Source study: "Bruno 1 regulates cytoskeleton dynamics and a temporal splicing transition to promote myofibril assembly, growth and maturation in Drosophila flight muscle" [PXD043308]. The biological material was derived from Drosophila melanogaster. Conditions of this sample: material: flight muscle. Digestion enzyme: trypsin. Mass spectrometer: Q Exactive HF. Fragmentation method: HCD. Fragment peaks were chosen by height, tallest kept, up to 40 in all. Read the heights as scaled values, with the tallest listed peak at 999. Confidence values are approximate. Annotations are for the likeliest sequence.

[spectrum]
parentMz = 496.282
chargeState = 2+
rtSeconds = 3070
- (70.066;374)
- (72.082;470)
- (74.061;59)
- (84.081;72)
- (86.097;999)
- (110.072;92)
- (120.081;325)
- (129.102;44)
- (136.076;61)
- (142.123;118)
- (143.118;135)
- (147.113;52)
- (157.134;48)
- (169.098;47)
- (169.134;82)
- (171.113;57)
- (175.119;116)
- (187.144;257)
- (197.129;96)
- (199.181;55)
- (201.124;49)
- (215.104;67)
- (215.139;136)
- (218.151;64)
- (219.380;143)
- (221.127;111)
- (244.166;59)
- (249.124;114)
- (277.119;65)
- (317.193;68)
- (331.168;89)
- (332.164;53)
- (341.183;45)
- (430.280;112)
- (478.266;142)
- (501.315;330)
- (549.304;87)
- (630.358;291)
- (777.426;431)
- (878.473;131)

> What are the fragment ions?
175.119 = y1 +R | 317.193 = y3 +AA | 430.280 = y4 +L | 501.315 = y5 +A | 630.358 = y6 +E | 777.426 = y7 +F | 878.473 = y8 +T | 215.139 = b2 +IT | 197.129 = b2-H2O | 187.144 = a2 | 221.127 = internal TF-CO | 249.124 = internal TF | 277.119 = internal FE | 74.061 = immonium T | 86.097 = immonium L/I | 120.081 = immonium F

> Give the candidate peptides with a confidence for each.
ITFEALAAR
Confidence in the match: confident

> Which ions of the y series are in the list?
y1, y3, y4, y5, y6, y7 and y8.

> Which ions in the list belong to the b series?
b2.